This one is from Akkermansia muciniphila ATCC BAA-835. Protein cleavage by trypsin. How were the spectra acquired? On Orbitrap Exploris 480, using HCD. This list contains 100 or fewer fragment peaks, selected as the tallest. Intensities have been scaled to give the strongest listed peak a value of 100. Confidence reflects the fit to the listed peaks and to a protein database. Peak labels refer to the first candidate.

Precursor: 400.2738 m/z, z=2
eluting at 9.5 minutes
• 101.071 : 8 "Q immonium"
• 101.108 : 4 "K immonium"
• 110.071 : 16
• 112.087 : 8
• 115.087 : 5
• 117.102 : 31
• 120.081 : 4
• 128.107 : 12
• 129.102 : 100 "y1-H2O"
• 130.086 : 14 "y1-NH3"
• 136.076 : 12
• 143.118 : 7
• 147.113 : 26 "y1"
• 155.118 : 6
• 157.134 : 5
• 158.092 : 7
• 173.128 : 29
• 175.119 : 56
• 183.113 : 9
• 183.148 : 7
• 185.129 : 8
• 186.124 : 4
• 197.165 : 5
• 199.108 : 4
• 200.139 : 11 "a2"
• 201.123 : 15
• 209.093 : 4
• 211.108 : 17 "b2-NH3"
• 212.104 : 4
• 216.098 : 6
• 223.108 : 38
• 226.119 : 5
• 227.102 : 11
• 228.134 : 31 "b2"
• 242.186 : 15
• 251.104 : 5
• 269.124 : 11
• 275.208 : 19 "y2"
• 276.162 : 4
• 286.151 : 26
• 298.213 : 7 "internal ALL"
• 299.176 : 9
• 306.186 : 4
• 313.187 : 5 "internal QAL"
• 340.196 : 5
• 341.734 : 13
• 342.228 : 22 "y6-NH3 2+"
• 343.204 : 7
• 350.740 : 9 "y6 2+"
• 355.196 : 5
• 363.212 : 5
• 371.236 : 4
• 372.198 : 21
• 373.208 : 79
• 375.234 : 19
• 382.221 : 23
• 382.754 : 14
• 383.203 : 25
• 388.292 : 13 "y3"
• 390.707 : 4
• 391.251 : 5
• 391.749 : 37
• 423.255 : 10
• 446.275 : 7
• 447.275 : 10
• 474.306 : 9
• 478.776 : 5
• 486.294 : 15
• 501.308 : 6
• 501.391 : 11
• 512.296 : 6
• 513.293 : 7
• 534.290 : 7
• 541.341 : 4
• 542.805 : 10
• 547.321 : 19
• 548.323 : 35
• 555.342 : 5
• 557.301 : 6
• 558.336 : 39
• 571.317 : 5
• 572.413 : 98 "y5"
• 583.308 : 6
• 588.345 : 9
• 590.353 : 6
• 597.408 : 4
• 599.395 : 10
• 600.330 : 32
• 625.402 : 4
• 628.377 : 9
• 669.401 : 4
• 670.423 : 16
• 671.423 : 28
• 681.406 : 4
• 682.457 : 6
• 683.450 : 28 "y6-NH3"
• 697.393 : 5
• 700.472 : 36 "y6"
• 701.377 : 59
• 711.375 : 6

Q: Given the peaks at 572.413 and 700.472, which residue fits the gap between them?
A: gap=128.059; residue=glutamine (Q); residue mass=128.059

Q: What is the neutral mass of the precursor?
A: 798.533 Da, calculated as (m/z − 1.00728) × 2.

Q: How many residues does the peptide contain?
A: Length: 7 residues.

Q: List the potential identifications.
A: VQALLKK
Confidence: 0.99

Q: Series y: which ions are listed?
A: y1, y2, y3, y5 and y6.

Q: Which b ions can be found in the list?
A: b2.